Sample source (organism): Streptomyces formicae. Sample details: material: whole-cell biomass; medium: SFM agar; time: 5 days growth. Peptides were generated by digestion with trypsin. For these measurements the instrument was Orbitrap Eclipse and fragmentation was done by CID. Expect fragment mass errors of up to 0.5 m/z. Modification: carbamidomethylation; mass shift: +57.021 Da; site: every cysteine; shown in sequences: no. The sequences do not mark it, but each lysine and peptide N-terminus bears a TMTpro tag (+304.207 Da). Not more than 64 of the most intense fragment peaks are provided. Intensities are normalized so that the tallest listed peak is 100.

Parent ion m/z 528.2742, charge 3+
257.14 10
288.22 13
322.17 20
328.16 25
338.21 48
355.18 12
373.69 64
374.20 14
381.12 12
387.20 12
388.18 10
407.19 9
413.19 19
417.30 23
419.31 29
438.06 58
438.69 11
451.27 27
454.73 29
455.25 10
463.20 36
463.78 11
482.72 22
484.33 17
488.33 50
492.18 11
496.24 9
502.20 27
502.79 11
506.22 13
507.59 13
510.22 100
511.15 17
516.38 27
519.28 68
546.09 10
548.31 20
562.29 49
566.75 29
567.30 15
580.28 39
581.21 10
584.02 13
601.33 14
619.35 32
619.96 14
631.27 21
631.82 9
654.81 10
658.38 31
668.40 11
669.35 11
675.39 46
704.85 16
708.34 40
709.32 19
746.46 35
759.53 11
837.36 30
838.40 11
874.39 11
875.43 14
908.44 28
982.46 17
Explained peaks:
322.17	y2+ +FR
451.27	y3+ +E
580.28	y4+ +E
708.34	y5+ +Q
837.36	y6+ +E
419.31	y6++
908.44	y7+ +A
454.73	y7++
562.29	b2+ +QE
675.39	b3+ +L
746.46	b4+ +A
875.43	b5+ +E
438.06	b5++
631.27	b8++ +QEE
704.85	b9++ +F
658.38	b3-NH3+
502.20	b6++ or y8-H2O++
566.75	b7++ or y9-H2O++
581.21	y4+ iso1
709.32	y5+ iso1
838.40	y6+ iso1
Ranking:
1. QELAEQEEFR: 0.99
Mods: only the fixed ones
Monoisotopic mass: 1581.7959 Da
Share of listed intensity explained: 40%
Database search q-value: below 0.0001
Taxon: Streptomyces formicae
Observed mass: 1581.801 Da